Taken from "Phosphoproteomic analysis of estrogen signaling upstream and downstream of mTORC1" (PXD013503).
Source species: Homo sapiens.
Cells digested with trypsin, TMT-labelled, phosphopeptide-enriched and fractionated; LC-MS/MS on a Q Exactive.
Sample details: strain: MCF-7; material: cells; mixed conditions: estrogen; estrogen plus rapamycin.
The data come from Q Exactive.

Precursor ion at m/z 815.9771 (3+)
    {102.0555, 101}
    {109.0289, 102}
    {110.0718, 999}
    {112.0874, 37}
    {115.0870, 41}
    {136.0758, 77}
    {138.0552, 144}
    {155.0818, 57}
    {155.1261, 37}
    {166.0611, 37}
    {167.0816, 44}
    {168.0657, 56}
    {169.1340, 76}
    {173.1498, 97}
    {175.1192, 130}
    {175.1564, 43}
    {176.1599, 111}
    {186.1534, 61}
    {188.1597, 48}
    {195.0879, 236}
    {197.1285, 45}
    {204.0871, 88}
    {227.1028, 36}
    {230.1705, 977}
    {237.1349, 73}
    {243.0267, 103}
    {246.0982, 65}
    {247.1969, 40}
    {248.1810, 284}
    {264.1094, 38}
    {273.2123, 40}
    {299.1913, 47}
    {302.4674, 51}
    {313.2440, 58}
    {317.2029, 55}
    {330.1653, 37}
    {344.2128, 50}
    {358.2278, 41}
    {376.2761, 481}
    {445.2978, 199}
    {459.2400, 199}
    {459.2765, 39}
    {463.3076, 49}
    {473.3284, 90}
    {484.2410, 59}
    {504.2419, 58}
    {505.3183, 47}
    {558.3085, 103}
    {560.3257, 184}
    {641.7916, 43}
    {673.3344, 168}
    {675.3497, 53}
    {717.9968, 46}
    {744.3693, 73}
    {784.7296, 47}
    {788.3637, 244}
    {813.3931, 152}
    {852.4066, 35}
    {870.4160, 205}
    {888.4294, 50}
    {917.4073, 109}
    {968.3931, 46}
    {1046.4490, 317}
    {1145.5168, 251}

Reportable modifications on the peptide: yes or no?
The answer is yes: a TMT 6/10/11-plex tag on the N-terminus, phosphorylation on S11, phosphorylation on S12, phosphorylation on S15 and a TMT 6/10/11-plex tag on K16.

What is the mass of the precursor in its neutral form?
Evaluating 3 × (m/z − 1.00728) gives 2444.909 Da.

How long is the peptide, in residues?
Residues: 16.

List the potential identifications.
(+229.16)-NDVDDEEVHGS(+79.97)S(+79.97)DDS(+79.97)K(+229.16) (confidence 0.99)

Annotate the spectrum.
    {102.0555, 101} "immonium E"
    {109.0289, 102} "?"
    {110.0718, 999} "immonium H"
    {112.0874, 37} "?"
    {115.0870, 41} "?"
    {136.0758, 77} "?"
    {138.0552, 144} "?"
    {155.0818, 57} "?"
    {155.1261, 37} "?"
    {166.0611, 37} "?"
    {167.0816, 44} "?"
    {168.0657, 56} "?"
    {169.1340, 76} "?"
    {173.1498, 97} "?"
    {175.1192, 130} "?"
    {175.1564, 43} "?"
    {176.1599, 111} "?"
    {186.1534, 61} "?"
    {188.1597, 48} "?"
    {195.0879, 236} "int HG"
    {197.1285, 45} "?"
    {204.0871, 88} "?"
    {227.1028, 36} "?"
    {230.1705, 977} "tag ion"
    {237.1349, 73} "int VH"
    {243.0267, 103} "?"
    {246.0982, 65} "?"
    {247.1969, 40} "?"
    {248.1810, 284} "?"
    {264.1094, 38} "?"
    {273.2123, 40} "?"
    {299.1913, 47} "?"
    {302.4674, 51} "?"
    {313.2440, 58} "?"
    {317.2029, 55} "?"
    {330.1653, 37} "?"
    {344.2128, 50} "b1"
    {358.2278, 41} "?"
    {376.2761, 481} "y1"
    {445.2978, 199} "y2-H3PO4"
    {459.2400, 199} "b2"
    {459.2765, 39} "?"
    {463.3076, 49} "?"
    {473.3284, 90} "?"
    {484.2410, 59} "?"
    {504.2419, 58} "?"
    {505.3183, 47} "?"
    {558.3085, 103} "b3"
    {560.3257, 184} "y3-H3PO4"
    {641.7916, 43} "b9²⁺"
    {673.3344, 168} "b4"
    {675.3497, 53} "y4-H3PO4"
    {717.9968, 46} "?"
    {744.3693, 73} "?"
    {784.7296, 47} "?"
    {788.3637, 244} "b5"
    {813.3931, 152} "?"
    {852.4066, 35} "?"
    {870.4160, 205} "?"
    {888.4294, 50} "?"
    {917.4073, 109} "b6"
    {968.3931, 46} "?"
    {1046.4490, 317} "b7"
    {1145.5168, 251} "b8"

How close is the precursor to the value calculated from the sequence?
Since the calculated m/z is 815.9761, the error works out to +1.2 ppm.